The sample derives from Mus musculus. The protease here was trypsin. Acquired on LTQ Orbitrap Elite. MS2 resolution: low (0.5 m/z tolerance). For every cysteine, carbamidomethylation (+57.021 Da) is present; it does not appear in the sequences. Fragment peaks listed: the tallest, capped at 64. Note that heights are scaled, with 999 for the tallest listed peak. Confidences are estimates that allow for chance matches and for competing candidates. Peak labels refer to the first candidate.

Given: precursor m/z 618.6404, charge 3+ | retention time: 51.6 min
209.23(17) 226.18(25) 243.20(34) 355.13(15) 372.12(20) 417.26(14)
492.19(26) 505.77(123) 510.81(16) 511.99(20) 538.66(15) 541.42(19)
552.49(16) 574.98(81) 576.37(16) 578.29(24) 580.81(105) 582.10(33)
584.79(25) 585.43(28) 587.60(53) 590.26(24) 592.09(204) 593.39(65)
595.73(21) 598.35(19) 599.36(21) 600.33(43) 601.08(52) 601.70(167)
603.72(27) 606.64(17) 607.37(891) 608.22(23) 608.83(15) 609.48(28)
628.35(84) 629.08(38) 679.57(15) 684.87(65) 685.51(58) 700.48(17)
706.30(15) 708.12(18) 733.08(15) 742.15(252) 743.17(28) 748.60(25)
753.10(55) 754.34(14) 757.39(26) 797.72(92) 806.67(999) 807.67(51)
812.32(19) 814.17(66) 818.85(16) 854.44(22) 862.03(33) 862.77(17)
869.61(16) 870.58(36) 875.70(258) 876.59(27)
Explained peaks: 578.29 y5 | 584.79 y10²⁺ | 628.35 y11²⁺ +S | 684.87 y12²⁺ +I | 742.15 y13²⁺ +N | 806.67 y14²⁺ +E | 870.58 y15²⁺ +Q | 580.81 y15³⁺ | 243.20 b2 +NQ | 372.12 b3 +E | 599.36 b5 +NI | 574.98 b10²⁺ | 226.18 b2-NH3 | 797.72 y14-H2O²⁺ or y14-NH3²⁺
Best hit: NQENISSVLYKENMGK
Confidence in the match: uncertain, 50%
Lower-ranked matches: NQENLSSVLYKENMGK (uncertain, 50%)
I/L variants: identical fragment masses.
Neutral mass: 1852.899 Da